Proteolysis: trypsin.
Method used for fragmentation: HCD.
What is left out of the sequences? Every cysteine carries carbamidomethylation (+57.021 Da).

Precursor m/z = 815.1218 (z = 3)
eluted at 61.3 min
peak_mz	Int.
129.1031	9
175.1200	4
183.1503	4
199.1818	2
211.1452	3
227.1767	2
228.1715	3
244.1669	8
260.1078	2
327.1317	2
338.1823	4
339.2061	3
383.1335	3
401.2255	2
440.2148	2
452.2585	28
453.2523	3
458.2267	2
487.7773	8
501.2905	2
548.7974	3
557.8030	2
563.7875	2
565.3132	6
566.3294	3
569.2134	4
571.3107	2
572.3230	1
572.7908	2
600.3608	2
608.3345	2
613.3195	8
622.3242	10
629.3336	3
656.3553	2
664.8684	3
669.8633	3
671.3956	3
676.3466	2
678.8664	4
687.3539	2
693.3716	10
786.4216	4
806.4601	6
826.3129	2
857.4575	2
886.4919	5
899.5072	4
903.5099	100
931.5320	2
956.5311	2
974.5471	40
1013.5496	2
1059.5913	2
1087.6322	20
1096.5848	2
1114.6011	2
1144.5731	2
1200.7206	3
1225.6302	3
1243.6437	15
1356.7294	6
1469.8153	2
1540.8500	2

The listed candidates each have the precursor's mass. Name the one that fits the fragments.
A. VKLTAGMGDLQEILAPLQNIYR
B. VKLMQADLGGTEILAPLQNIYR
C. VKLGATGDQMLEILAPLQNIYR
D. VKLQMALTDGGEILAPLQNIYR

B. A count of matched b and y ions gives 20 for A, 26 for B, 20 for C and 22 for D.

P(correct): 99%
Explained peaks:
mz,ion
903.5099,y7
974.5471,y8
452.2585,y7++
1087.6322,y9
1243.6437,b12
693.3716,y5
622.3242,b12++
613.3195,b12-H2O++
487.7773,y8++
806.4601,y6
565.3132,y4
1356.7294,b13
786.4216,b7
678.8664,b13++
899.5072,b8
175.1200,y1
338.1823,y2
1200.7206,y10
671.3956,b6
211.1452,b2-NH3
548.7974,b11-H2O++
1225.6302,b12-H2O
228.1715,b2
566.3294,internal PLQNI
339.2061,internal PLQ
669.8633,b13-H2O++
1114.6011,b11
956.5311,b9
600.3608,b5
1540.8500,b15
1013.5496,b10
227.1767,internal IL
1096.5848,b11-H2O
260.1078,internal MQ
1469.8153,b14
676.3466,y5-NH3
557.8030,b11++
501.2905,internal KLMQ
199.1818,internal IL-CO